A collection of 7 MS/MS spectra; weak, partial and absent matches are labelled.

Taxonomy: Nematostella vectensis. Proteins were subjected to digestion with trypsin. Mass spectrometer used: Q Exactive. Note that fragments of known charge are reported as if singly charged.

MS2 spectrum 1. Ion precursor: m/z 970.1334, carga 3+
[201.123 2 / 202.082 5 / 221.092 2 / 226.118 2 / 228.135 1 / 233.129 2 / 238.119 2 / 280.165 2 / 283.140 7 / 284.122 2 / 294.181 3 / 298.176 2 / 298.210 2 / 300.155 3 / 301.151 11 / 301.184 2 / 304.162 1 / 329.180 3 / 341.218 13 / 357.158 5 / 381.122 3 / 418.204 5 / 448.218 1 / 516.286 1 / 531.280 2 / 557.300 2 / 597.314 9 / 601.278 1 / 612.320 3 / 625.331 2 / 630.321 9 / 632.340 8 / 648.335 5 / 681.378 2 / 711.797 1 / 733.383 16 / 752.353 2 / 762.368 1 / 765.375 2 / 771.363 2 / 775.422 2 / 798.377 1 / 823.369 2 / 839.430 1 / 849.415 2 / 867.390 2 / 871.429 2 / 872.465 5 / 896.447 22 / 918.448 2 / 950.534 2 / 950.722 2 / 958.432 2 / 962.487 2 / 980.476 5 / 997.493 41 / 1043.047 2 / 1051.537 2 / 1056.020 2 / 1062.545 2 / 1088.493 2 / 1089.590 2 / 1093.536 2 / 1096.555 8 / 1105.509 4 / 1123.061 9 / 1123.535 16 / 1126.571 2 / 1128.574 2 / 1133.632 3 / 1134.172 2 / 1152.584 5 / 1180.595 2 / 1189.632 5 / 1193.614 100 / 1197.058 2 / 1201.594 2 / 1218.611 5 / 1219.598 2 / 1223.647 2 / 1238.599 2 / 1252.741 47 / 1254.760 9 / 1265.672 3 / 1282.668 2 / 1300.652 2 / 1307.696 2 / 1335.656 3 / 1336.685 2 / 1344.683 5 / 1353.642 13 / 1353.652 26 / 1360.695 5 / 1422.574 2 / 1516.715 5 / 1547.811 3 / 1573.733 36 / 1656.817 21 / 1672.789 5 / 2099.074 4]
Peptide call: NSVFTVMENTLVGYC[+57.0215]PVTYTTLNER (confident)
Calculated monoisotopic mass: 2907.3783 Da | Backbone bonds with an ion: 16 of 24 | Measured neutral mass: 2907.378 Da
Fragment annotation: internal TV 201.123, b2+ 202.082, internal GY 221.092, internal LN 228.135, internal PVT-H2O 280.165, b3-H2O+ 283.140, b3-NH3+ 284.122, internal PVT 298.176, b3+ 301.151, y2+ 304.162, internal NTL 329.180, internal C[+57.0215]PV 357.158, internal GYC[+57.0215] 381.122, y3+ 418.204, b4+ 448.218, y10++ 597.314, b6-H2O+ 630.321, y5+ 632.340, b6+ 648.335, y6+ 733.383, y7+ 896.447, y8-NH3+ 980.476, y8+ 997.493, y9+ 1096.555, y10+ 1193.614, b12+ 1335.656, y11+ 1353.642, y12+ 1516.715, y13+ 1573.733, y14+ 1672.789

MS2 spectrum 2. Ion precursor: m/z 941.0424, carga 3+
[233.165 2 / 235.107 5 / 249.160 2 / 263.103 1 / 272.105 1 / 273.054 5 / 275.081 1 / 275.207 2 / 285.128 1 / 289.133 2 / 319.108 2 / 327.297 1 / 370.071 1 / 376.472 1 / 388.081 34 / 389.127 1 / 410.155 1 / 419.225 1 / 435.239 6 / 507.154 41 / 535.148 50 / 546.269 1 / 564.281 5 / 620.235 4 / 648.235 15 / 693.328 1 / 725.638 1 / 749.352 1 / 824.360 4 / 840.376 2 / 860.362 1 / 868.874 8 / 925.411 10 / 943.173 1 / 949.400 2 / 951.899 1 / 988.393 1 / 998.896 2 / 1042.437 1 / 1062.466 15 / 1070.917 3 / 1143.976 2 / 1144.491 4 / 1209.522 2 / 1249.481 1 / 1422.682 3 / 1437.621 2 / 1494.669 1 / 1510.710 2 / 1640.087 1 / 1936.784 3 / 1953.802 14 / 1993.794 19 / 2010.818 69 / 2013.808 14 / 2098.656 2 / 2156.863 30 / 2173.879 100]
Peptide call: C[+39.9949]EDFIYGGC[+57.0215]GGNANNFHTMEEC[+57.0215]KK (leaning)
Measured neutral mass: 2820.105 Da
Fragment annotation: internal DF-CO 235.107, internal DF 263.103, b2+ 273.054, internal GGC[+57.0215] 275.081, y2+ 275.207, internal C[+57.0215]K 289.133, b3-H2O+ 370.071, b3+ 388.081, y3+ 435.239, a4+ 507.154, b4+ 535.148, y4-H2O+ 546.269, y4+ 564.281, a5+ 620.235, b5+ 648.235, y5+ 693.328, y6+ 824.360, y14++ 840.376, y15-NH3++ 860.362, y15++ 868.874, y7+ 925.411, y8+ 1062.466, y20++ 1143.976, y9+ 1209.522, y11+ 1437.621, y17-NH3+ 1936.784, y17+ 1953.802, y18-NH3+ 1993.794, y18+ 2010.818, y19-NH3+ 2156.863, y19+ 2173.879

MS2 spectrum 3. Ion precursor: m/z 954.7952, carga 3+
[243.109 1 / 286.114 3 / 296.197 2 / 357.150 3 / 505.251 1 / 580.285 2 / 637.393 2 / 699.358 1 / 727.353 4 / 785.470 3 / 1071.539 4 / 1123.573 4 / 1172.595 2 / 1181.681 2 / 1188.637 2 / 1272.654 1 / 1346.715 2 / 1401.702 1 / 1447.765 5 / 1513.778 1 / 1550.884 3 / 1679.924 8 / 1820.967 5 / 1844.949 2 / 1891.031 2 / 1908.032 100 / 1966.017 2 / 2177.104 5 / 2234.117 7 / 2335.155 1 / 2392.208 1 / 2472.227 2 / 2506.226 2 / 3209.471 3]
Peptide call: [+43.0058]-GANANGTGPDGSPYITSADNSEIKELLK (doubtful)
Measured neutral mass: 2861.364 Da
Fragment annotation: internal ANG 243.109, b3+ 286.114, b4+ 357.150, y10+ 1188.637, y12+ 1346.715, y13+ 1447.765, y16+ 1820.967, y20+ 2177.104, y21+ 2234.117, y22+ 2335.155, y23+ 2392.208, y24+ 2506.226

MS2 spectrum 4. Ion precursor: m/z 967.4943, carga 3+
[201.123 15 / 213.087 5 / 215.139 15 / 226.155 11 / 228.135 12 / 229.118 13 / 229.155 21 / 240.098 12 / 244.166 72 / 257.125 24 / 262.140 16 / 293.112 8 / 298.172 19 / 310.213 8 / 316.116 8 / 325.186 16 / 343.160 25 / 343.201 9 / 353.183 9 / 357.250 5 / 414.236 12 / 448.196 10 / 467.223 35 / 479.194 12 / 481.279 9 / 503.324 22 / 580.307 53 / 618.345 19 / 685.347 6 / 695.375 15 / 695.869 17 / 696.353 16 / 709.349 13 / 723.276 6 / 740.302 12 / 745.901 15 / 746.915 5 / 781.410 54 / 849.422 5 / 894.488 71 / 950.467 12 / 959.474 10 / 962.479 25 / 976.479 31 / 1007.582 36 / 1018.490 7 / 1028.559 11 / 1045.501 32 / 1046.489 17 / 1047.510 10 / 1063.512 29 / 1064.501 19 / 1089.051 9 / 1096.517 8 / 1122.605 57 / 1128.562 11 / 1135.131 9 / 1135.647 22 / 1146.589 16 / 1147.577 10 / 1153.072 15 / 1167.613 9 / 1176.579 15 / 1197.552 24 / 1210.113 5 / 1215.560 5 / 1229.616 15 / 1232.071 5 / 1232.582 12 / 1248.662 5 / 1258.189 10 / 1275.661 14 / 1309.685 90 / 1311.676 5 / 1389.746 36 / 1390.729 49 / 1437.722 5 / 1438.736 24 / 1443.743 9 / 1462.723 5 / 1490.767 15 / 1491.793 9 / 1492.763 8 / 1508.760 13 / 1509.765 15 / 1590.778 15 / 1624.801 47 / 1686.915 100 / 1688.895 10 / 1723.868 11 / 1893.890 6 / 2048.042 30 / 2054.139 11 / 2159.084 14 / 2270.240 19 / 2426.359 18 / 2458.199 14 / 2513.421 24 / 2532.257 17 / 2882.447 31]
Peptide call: LDNVKDYQSIVDAEWDILYDKLDK as its M+2 isotope (fairly confident)
Calculated monoisotopic mass: 2897.4335 Da | Backbone bonds with an ion: 17 of 23 | Measured neutral mass: 2899.461 Da (M+2 peak)
Fragment annotation: a2+ 201.123, b2+ 229.118, y2+ 262.140, internal DAE 316.116, b3+ 343.160, internal VKD 343.201, y4+ 503.324, y5+ 618.345, b6+ 685.347, y6+ 781.410, y7+ 894.488, b8+ 976.479, y8+ 1007.582, b9-H2O+ 1045.501, b9-NH3+ 1046.489, b9+ 1063.512, y9+ 1122.605, b10+ 1176.579, b11+ 1275.661, y11+ 1437.722, y11+ 13C 1438.736, y12-H2O+ 1490.767, y12+ 1508.760, y12+ 13C 1509.765, b14+ 1590.778

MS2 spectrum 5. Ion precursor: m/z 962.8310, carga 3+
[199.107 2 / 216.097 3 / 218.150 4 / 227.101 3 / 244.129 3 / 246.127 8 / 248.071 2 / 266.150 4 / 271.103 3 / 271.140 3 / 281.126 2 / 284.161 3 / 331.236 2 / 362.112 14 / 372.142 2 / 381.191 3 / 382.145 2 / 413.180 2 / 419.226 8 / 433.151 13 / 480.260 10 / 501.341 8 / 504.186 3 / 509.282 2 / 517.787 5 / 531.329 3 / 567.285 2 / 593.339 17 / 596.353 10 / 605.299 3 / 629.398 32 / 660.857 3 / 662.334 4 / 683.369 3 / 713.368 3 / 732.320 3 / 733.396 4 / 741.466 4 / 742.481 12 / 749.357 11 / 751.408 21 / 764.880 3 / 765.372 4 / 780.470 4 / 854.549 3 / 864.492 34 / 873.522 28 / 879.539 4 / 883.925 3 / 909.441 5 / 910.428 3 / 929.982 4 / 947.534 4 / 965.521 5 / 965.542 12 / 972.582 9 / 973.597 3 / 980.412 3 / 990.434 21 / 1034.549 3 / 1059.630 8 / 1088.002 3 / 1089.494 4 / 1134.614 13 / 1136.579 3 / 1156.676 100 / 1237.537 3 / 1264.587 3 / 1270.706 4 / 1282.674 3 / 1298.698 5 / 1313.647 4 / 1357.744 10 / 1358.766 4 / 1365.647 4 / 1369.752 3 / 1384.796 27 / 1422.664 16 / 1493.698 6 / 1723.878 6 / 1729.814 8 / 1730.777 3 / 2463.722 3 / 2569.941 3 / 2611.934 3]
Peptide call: HGSVVISAITSC[+57.0215]TNTSNPSVMLGAGLLAK as its M+1 isotope (fairly confident) or HGSVVISAITSC[+57.0215]TN[+0.9840]TSNPSVMLGAGLLAK (doubtful)
A deamidated peptide is hard to tell from a heavier isotope of the unmodified one.
Calculated monoisotopic mass: 2884.4787 Da | Backbone bonds with an ion: 18 of 28 | Measured neutral mass: 2885.471 Da (M+1 peak)
Fragment annotation for the leading candidate: internal TN 216.097, y2+ 218.150, internal GSV 244.129, internal SC[+57.0215] 248.071, internal PSV-H2O 266.150, internal PSV 284.161, y3+ 331.236, b4+ 381.191, b5+ 480.260, y5+ 501.341, b11-H2O++ 517.787, b6+ 593.339, y7+ 629.398, b8-H2O+ 733.396, y8+ 742.481, b8+ 751.408, b15++ 764.880, b9+ 864.492, y9+ 873.522, b10-H2O+ 947.534, b10+ 965.542, y10+ 972.582, b11-H2O+ 1034.549, y11+ 1059.630, y12+ 1156.676, y13+ 1270.706, b13+ 1313.647, y14+ 1357.744, b17+ 1729.814

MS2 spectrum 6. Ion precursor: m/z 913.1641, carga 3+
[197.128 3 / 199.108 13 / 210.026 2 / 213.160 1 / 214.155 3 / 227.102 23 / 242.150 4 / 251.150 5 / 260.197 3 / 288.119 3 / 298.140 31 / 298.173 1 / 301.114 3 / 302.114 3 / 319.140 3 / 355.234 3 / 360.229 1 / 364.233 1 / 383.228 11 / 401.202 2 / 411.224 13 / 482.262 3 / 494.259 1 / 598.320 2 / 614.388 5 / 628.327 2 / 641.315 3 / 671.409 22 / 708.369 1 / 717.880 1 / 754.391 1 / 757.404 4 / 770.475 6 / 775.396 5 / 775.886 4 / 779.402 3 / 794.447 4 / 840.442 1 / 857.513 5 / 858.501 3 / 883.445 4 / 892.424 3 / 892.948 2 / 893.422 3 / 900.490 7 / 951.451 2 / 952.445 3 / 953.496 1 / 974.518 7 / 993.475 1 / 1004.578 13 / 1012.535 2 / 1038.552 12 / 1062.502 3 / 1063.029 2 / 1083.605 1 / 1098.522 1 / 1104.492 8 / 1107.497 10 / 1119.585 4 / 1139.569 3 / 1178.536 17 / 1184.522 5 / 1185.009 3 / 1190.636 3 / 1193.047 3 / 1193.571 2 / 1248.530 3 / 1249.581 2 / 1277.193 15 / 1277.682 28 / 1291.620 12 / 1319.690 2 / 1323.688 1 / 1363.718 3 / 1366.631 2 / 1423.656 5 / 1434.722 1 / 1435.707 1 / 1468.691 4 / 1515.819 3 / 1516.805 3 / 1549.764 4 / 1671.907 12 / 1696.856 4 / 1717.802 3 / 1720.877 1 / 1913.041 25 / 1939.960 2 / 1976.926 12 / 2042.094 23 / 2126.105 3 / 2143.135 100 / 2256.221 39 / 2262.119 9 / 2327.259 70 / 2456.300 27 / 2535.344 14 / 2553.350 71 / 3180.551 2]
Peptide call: AIPEAITELQRPVEADFSVGPSGLIK (confident)
Calculated monoisotopic mass: 2736.4698 Da | Backbone bonds with an ion: 18 of 25 | Measured neutral mass: 2736.470 Da
Fragment annotation: internal PV 197.128, internal PE-CO 199.108, internal LQ-CO 214.155, internal PE 227.102, internal LQ 242.150, y2+ 260.197, internal PEA 298.140, a4+ 383.228, b4+ 411.224, b5+ 482.262, y6+ 614.388, internal PEAITE 641.315, y7+ 671.409, y8+ 770.475, y9+ 857.513, y17++ 900.490, y10+ 1004.578, y19-H2O++ 1012.535, y12+ 1190.636, y24++ 1277.193, y13+ 1319.690, y15+ 1515.819, y16+ 1671.907, y18+ 1913.041, y19+ 2042.094, y20-NH3+ 2126.105, y20+ 2143.135, y21+ 2256.221, y22+ 2327.259, y23+ 2456.300, y24-H2O+ 2535.344, y24+ 2553.350

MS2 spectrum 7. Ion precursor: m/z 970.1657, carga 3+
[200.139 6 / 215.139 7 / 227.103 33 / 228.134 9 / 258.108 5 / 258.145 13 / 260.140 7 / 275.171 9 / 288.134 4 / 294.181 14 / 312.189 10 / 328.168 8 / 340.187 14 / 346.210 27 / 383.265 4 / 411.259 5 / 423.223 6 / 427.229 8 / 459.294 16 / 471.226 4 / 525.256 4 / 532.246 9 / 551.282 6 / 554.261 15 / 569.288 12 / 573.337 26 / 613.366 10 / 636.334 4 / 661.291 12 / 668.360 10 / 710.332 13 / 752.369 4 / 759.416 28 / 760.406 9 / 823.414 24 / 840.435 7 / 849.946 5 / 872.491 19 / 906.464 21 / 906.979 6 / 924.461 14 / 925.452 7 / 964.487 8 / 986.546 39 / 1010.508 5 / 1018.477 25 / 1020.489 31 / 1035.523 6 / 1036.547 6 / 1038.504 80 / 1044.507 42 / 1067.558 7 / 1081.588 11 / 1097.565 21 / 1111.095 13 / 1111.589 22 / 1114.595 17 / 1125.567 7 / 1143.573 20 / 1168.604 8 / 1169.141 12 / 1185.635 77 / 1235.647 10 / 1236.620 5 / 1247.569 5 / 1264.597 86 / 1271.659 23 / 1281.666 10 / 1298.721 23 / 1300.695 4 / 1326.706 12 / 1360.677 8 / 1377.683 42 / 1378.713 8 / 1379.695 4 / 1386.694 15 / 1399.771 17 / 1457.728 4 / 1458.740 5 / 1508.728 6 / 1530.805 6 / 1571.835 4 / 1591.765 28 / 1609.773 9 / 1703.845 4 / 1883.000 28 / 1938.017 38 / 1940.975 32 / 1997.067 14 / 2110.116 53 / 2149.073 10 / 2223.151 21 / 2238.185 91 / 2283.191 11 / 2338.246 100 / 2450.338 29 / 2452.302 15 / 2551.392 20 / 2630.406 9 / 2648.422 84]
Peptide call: LIC[+57.0215]HADLTNPELMTLAQNLWNLAQK as its M+1 isotope (confident)
Calculated monoisotopic mass: 2906.4783 Da | Backbone bonds with an ion: 17 of 24 | Measured neutral mass: 2907.475 Da (M+1 peak)
Fragment annotation: internal NL-CO 200.139, internal LT 215.139, internal PE 227.103, internal NL 228.134, y2-NH3+ 258.145, y2+ 275.171, internal PEL 340.187, y3+ 346.210, internal LAQN 427.229, y4+ 459.294, internal PELM 471.226, y5+ 573.337, b6+ 710.332, y6+ 759.416, b7+ 823.414, y7+ 872.491, b8+ 924.461, y8+ 986.546, a9+ 1010.508, b9-H2O+ 1020.489, b9+ 1038.504, y9-NH3+ 1097.565, y9+ 1114.595, y10-NH3+ 1168.604, y10+ 1185.635, b11-NH3+ 1247.569, b11+ 1264.597, y11+ 1298.721, b12+ 1377.683, y12+ 1399.771, b13+ 1508.728, y13+ 1530.805, b14-H2O+ 1591.765, b14+ 1609.773, b19+ 2149.073